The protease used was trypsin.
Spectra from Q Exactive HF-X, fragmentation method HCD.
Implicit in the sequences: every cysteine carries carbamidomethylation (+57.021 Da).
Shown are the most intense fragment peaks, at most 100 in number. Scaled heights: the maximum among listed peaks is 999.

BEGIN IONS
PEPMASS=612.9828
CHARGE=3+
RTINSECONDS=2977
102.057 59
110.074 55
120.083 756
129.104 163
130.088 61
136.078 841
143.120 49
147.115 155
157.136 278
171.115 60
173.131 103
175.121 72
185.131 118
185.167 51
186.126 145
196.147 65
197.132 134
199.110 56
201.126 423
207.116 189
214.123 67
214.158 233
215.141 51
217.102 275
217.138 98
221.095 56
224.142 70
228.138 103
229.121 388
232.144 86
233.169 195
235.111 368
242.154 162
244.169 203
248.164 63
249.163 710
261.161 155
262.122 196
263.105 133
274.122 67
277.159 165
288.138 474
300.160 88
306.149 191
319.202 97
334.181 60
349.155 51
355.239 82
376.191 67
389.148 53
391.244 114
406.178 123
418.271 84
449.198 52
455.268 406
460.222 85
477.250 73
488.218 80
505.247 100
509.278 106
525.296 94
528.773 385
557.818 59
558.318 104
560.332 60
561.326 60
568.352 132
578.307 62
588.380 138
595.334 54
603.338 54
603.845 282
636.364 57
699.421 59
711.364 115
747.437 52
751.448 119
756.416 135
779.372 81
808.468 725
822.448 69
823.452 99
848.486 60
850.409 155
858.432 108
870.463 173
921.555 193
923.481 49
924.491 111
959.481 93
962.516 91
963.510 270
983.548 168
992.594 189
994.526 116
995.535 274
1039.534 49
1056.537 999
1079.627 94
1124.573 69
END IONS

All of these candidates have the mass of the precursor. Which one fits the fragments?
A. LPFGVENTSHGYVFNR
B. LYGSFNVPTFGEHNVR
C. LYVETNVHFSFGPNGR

Candidate B: LYGSFNVPTFGEHNVR. Compare the matched b and y ions: 2 for A, 10 for B and 3 for C.

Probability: 0.99
Interpreted peaks: 102.057 (immonium E); 110.074 (immonium H); 120.083 (immonium F); 136.078 (immonium Y); 175.121 (y1); 249.163 (a2); 277.159 (b2); 334.181 (b3); 349.155 (SFN internal); 406.178 (GSFN internal); 525.296 (y4); 528.773 (y9++); 578.307 (y10++); 711.364 (y6); 858.432 (y7); 959.481 (y8); 1056.537 (y9)
Further peaks fit a co-eluting peptide: FSAIGYGIVATK, charge 2, m/z 613.85; its peaks: 147.115 (y1); 235.111 (b2); 248.164 (y2); 306.149 (b3); 319.202 (y3); 418.271 (y4); 588.380 (y6); 751.448 (y7); 808.468 (y8); 921.555 (y9); 992.594 (y10); 1079.627 (y11)